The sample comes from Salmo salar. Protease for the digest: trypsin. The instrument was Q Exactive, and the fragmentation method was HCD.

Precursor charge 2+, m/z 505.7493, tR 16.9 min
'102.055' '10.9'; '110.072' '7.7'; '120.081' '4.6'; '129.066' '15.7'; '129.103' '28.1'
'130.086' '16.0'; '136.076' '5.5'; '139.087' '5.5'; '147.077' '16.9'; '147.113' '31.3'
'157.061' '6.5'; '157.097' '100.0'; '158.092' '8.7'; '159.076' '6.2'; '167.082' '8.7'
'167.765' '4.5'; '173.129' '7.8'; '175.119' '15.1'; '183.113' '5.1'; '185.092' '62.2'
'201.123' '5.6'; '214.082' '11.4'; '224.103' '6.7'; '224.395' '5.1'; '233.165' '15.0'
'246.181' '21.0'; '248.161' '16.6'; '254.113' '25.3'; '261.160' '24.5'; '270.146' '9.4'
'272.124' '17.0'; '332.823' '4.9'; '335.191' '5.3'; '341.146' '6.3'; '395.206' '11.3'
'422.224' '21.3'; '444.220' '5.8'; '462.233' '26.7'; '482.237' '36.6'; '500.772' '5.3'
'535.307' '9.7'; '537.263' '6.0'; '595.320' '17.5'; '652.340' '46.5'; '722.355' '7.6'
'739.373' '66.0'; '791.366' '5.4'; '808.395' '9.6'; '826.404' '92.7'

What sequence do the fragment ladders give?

The precursor at m/z 505.7493, charge 2+, has a neutral mass of 1009.484 Da.

y ladder from the C-terminus, baseline water + proton = 19.018:
y1 175.119: +156.101 = R
y3 395.206: +220.087 = a gap that fits G + Y (order open)
y4 482.237: +87.031 = S
y5 595.320: +113.083 = L/I
y6 652.340: +57.020 = G
y7 739.373: +87.033 = S
y8 826.404: +87.031 = S
Subtracting the last y ion from MH+: 184.09 = a gap that fits P + S (order open)

b ladder from the N-terminus, baseline proton = 1.007:
b2 185.092: +184.085 = a gap that fits P + S (order open)
b3 272.124: +87.032 = S

These singly charged ions give only part of the sequence: [gap 184.085]SSGLS[gap 220.087]R. L stands for leucine or isoleucine, which have the same mass.

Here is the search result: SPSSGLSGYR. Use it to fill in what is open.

184.085: SP, 184.085 by calculation
220.087: GY, 220.085 by calculation
The peptide's calculated mass is 1009.483 Da.

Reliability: confident
Fragment annotation:
ion	m/z
imm. Y	136.076
a2	157.097
y1-17	158.092
b2-18	167.082
internal LS-28	173.129
y1	175.119
internal LS-18	183.113
b2	185.092
internal LS	201.123
b3-18	254.113
b3	272.124
b4-18	341.146
y3	395.206
y9(2+)	462.233
y4	482.237
y5	595.320
y6	652.340
y7	739.373
y8-18	808.395
y8	826.404